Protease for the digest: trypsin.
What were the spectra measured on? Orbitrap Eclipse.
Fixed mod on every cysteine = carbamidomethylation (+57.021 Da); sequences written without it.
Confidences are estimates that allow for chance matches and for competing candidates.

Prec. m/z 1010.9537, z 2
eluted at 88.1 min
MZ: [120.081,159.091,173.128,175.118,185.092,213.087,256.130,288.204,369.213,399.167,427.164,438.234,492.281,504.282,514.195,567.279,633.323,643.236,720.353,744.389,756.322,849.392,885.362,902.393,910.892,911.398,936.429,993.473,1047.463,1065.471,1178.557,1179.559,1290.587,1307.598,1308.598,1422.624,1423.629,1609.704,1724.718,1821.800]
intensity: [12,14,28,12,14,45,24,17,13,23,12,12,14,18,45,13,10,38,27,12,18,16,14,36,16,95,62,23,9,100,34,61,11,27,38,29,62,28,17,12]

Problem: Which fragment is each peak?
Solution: y1+ 175.118, y2+ 288.204, y4+ 504.282, y5+ 633.323, y6+ 720.353, y7+ 849.392, y8+ 936.429, y9+ 1065.471, y10+ 1178.557, y11+ 1307.598, y12+ 1422.624, y15++ 910.892, y9-H2O+ 1047.463, y11-NH3+ 1290.587, y15-NH3++ 902.393, a2+ 173.128, internal PD-CO 185.092, internal PD 213.087, internal PDW 399.167, internal PDWD 514.195, internal PDWDE 643.236, internal PDWDEI 756.322, Imm-W 159.091, y11+ 13C 1308.598

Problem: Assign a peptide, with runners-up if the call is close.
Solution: {"SLPDWDEIESESESEIR": "confident, 99%"}